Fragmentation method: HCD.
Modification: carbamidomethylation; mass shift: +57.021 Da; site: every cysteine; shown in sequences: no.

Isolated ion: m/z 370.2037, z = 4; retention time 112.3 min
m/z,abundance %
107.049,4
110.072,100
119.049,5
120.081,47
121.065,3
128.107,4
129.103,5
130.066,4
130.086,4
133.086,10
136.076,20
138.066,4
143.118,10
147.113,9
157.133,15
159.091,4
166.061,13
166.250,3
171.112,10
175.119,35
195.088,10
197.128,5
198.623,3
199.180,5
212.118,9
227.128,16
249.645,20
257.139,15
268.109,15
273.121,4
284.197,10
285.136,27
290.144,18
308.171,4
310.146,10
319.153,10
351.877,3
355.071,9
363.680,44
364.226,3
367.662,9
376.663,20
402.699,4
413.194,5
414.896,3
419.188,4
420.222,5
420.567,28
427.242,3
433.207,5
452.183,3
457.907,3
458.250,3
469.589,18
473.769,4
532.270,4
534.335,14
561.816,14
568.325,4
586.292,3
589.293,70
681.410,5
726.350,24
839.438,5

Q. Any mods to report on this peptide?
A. No.

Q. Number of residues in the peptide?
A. 13 residues in total.

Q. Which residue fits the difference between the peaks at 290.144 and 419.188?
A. The spacing of 129.044 matches glutamate (E), whose residue mass is 129.043.

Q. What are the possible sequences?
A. AFHGILLHGLEDR (0.99)

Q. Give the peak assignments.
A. 110.07 is H immonium, 120.08 is F immonium, 143.12 is GI-CO internal, 171.11 is GI internal, 175.12 is y1, 195.09 is HG internal, 257.14 is FH-CO internal, 273.12 is y2-NH3, 284.20 is GIL internal, 285.14 is FH internal, 290.14 is y2, 308.17 is HGI internal, 363.68 is y6++, 413.19 is b4, 419.19 is y3, 420.22 is y7++, 420.57 is y11+++, 469.59 is y12+++, 473.77 is b9++, 532.27 is y4, 561.82 is y10++, 589.29 is y5, 726.35 is y6, 839.44 is y7